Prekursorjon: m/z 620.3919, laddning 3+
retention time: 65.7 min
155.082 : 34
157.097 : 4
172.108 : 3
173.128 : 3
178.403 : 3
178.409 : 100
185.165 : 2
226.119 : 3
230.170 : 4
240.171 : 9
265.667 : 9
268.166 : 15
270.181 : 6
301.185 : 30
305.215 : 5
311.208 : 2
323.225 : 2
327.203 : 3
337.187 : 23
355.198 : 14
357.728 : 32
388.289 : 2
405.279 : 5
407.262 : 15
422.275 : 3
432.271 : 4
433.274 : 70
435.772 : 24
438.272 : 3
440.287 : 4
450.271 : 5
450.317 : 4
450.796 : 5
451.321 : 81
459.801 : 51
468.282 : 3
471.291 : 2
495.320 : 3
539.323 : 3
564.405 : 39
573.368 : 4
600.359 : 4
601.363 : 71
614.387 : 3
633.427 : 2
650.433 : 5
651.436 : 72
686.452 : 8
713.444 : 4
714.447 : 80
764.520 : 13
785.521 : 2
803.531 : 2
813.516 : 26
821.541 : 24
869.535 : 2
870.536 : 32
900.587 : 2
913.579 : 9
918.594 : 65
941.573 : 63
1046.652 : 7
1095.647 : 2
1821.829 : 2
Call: [TMTpro]-QPALVGAPGLSIK[TMTpro] (high)
Chemical formula: C73[13C]14H149N17[15N]4O22; Calculated monoisotopic mass: 1858.1537 Da; Protein match: Max-binding protein MNT (MNT, Q99583); Protein positions: 120-132; Precursor neutral mass: 1858.154 Da; Order taken from the database: P2-A3
Fragment annotation:
155.082 : 34 [int PG]
157.097 : 4 [int VG]
172.108 : 3 [?]
173.128 : 3 [?]
178.403 : 3 [?]
178.409 : 100 [?]
185.165 : 2 [?]
226.119 : 3 [int GAP]
230.170 : 4 [?]
240.171 : 9 [?]
265.667 : 9 [?]
268.166 : 15 [int PGL]
270.181 : 6 [int LVG]
301.185 : 30 [?]
305.215 : 5 [tag ion]
311.208 : 2 [?]
323.225 : 2 [?]
327.203 : 3 [?]
337.187 : 23 [?]
355.198 : 14 [int PGLS]
357.728 : 32 [?]
388.289 : 2 [?]
405.279 : 5 [a1]
407.262 : 15 [?]
422.275 : 3 [?]
432.271 : 4 [?]
433.274 : 70 [b1]
435.772 : 24 [?]
438.272 : 3 [int PALVG]
440.287 : 4 [?]
450.271 : 5 [?]
450.317 : 4 [?]
450.796 : 5 [y6-H2O²⁺]
451.321 : 81 [y1]
459.801 : 51 [y6²⁺]
468.282 : 3 [int PGLSI]
471.291 : 2 [?]
495.320 : 3 [y7²⁺]
539.323 : 3 [?]
564.405 : 39 [y2]
573.368 : 4 [y9²⁺]
600.359 : 4 [?]
601.363 : 71 [b3]
614.387 : 3 [p-H2O³⁺]
633.427 : 2 [y3-H2O]
650.433 : 5 [?]
651.436 : 72 [y3]
686.452 : 8 [a4]
713.444 : 4 [?]
714.447 : 80 [b4]
764.520 : 13 [y4]
785.521 : 2 [a5]
803.531 : 2 [y5-H2O]
813.516 : 26 [b5]
821.541 : 24 [y5]
869.535 : 2 [?]
870.536 : 32 [b6]
900.587 : 2 [y6-H2O]
913.579 : 9 [a7]
918.594 : 65 [y6]
941.573 : 63 [b7]
1046.652 : 7 [y8]
1095.647 : 2 [b9]
1821.829 : 2 [?]

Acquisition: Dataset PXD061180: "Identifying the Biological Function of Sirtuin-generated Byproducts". The sample was taken from Homo sapiens. Recorded for this sample: strain: HCT116; material: cell lysate; extract: soluble fraction after 48-58 °C heat gradient; multiplexed treatments: water control, O-acetyl-ADP-ribose, ADP-ribose, nicotinamide, NAD, AMP (1 mM each). Digestion enzyme: trypsin. Tandem mass spectra were obtained on Orbitrap Fusion Lumos by means of HCD fragmentation.